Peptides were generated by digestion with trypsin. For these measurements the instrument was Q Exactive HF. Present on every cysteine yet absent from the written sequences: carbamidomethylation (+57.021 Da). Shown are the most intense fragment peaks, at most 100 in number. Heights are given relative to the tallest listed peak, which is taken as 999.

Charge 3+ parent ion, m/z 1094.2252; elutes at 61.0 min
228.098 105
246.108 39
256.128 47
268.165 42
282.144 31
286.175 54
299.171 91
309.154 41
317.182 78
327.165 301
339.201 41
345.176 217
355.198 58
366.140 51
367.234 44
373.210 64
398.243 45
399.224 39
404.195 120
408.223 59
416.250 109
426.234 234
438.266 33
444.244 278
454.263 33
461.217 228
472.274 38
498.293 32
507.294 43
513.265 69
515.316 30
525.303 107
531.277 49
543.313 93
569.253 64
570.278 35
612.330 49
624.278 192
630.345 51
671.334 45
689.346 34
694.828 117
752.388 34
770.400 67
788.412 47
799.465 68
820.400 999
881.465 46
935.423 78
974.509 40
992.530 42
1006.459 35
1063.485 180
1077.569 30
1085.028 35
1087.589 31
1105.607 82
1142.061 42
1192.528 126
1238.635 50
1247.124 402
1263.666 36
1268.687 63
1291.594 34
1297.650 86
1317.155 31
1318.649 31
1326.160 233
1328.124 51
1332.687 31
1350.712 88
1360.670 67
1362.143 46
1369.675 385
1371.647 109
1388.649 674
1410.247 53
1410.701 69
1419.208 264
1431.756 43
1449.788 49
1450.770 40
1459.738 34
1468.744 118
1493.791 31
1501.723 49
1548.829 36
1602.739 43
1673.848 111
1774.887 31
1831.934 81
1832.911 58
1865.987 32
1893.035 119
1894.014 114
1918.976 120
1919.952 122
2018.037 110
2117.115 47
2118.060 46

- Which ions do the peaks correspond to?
  - 404.195: y_3 +PCK
- 461.217: y_4 +G
- 624.278: y_5 +Y
- 820.400: y_7 +PV
- 935.423: y_8 +D
- 1006.459: y_9 +A
- 1063.485: y_10 +G
- 1192.528: y_11 +E
- 1291.594: y_12 +V
- 1388.649: y_13 +P
- 694.828: y_13(2+)
- 1501.723: y_14 +L
- 1085.028: y_20(2+)
- 1142.061: y_21(2+) +N
- 1247.124: y_23(2+) +PI
- 1297.650: y_24(2+) +T
- 1326.160: y_25(2+) +G
- 1369.675: y_26(2+) +S
- 1419.208: y_27(2+) +V
- 1468.744: y_28(2+) +V
- 246.108: b_3 +ASS
- 345.176: b_4 +V
- 444.244: b_5 +V
- 543.313: b_6 +V
- 630.345: b_7 +S
- 788.412: b_9 +GT
- 1268.687: b_13
- 1493.791: b_15 +PQ
- 1317.155: y_25-18(2+)
- 1360.670: y_26-18(2+)
- 1410.701: y_27-17(2+)
- 1459.738: y_28-18(2+)
- 228.098: b_3-18
- 327.165: b_4-18
- 426.234: b_5-18
- 525.303: b_6-18
- 612.330: b_7-18
- 770.400: b_9-18
- 881.465: b_18-18(2+)
- 317.182: a_4
- 416.250: a_5
- 515.316: a_6
- 256.128: internal GTP
- 268.165: internal SVV-18
- 286.175: internal SVV
- 569.253: internal PVEGAD

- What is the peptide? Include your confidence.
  {"ASSVVVSGTPINRPQGQTLPVEGADPVYGPCK": "confident, 99%"}

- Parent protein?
  Fumarylacetoacetase (100117860, A0A7M6UW53), residues 163 to 194; the same sequence is also encoded elsewhere (other genes: 2).

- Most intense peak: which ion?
  m/z: 820.400 | Ion: y_7 | Description: the last 7 residues (PVYGPCK), charge 1+

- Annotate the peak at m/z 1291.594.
  m/z: 1291.594 | Ion: y_12 | Description: the last 12 residues (VEGADPVYGPCK), charge 1+